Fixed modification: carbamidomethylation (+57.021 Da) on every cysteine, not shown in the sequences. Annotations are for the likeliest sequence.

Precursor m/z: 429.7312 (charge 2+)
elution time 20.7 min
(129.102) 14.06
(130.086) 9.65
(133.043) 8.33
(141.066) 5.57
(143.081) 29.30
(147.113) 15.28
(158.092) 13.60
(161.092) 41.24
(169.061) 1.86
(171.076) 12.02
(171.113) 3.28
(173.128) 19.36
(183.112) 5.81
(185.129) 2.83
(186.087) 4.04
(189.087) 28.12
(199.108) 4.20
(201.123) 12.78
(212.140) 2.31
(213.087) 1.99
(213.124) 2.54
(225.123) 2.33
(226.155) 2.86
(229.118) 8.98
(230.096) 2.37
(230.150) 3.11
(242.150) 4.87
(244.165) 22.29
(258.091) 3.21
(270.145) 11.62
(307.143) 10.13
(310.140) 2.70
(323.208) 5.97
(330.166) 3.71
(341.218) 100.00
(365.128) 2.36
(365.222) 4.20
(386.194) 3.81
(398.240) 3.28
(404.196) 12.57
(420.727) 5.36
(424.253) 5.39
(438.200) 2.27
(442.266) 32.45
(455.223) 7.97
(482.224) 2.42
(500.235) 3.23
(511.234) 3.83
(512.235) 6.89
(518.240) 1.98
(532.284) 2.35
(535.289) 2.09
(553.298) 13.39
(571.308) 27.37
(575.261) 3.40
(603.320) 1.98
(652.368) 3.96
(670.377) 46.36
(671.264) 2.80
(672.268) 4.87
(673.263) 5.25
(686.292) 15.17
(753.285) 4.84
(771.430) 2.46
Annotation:
m/z 147.113: y1 +K
m/z 244.165: y2 +P
m/z 341.218: y3 +P
m/z 442.266: y4 +T
m/z 571.308: y5 +E
m/z 670.377: y6 +V
m/z 771.430: y7 +T
m/z 189.087: b2 +ST
m/z 518.240: b5 +VET
m/z 129.102: y1-H2O
m/z 130.086: y1-NH3
m/z 226.155: y2-H2O
m/z 323.208: y3-H2O
m/z 424.253: y4-H2O
m/z 213.124: y4-NH3++
m/z 553.298: y5-H2O
m/z 652.368: y6-H2O
m/z 171.076: b2-H2O
m/z 270.145: b3-H2O
m/z 500.235: b5-H2O
m/z 161.092: a2
m/z 420.727: p-H2O++
m/z 171.113: int(TP-CO)
m/z 173.128: int(TV-CO)
m/z 183.112: int(TV-H2O)
m/z 199.108: int(TP)
m/z 201.123: int(TV)
m/z 229.118: int(VE)
m/z 330.166: int(TVE)
Best match: STVETPPK, very high, 99%
Precursor mass error: -1.9 ppm
Share of listed intensity explained: 71%
Species: Trichoplusia ni
Specificity: one end was not made by the enzyme
Stretches of unproven order: none

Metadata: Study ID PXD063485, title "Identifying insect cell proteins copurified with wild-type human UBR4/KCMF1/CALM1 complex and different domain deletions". Origin (species): Trichoplusia ni. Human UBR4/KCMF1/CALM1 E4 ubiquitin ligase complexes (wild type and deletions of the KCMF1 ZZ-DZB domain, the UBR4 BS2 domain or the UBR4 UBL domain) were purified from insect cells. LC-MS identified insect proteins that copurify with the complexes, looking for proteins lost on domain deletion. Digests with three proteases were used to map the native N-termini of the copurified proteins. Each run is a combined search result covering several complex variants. Experimental condition: strain: High Five cells; material: purified recombinant human UBR4/KCMF1/CALM1 complex with copurified insect proteins; extract: HisTrap affinity and size-exclusion purification. enzyme=trypsin. Recorded with HCD fragmentation (instrument: Orbitrap Exploris 480).